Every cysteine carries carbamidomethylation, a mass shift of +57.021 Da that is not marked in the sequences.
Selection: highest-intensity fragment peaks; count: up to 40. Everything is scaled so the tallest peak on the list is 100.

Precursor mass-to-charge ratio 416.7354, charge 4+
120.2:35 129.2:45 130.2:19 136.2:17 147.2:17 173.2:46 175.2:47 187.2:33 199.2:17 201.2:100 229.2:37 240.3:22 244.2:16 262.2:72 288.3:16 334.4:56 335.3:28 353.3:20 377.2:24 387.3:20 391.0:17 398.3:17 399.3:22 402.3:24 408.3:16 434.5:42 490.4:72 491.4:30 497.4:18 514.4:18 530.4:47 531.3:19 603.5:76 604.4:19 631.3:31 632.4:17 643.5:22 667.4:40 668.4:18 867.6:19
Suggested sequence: QKLQDALSLHQLNR - 99%
Modifications: none
Molecular formula: C71H122N24O22
Theoretical neutral mass: 1662.9166 Da
Explained intensity: 45%
Bond coverage: 6 of 13
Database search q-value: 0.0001
Residues whose order the peaks leave open: Q1-K2, L3-L7, S8-L9, L12-N13
What each peak is: 490.4 = b9-H2O++ or y8++, 334.4 = y5++, 175.2 = y1, 530.4 = y4, 129.2 = b2++, 434.5 = y7++, 667.4 = y5, 229.2 = a2, 402.3 = y3, 399.3 = b7++, 240.3 = b2-NH3, 353.3 = b3-NH3, 867.6 = y7, 531.3 = y4 M+1, 668.4 = y5 M+1, 497.4 = b13+++, 391.0 = y6++ or b7-NH3++

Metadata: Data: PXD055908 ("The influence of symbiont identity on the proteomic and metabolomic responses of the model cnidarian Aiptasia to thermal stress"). Derived from Exaiptasia diaphana. Experimental condition: material: host tissue fraction (symbionts removed). The digesting enzyme was trypsin. The measurements used Orbitrap Fusion Lumos as the mass spectrometer and HCD for fragmentation. Expect fragment mass errors of up to 0.5 m/z.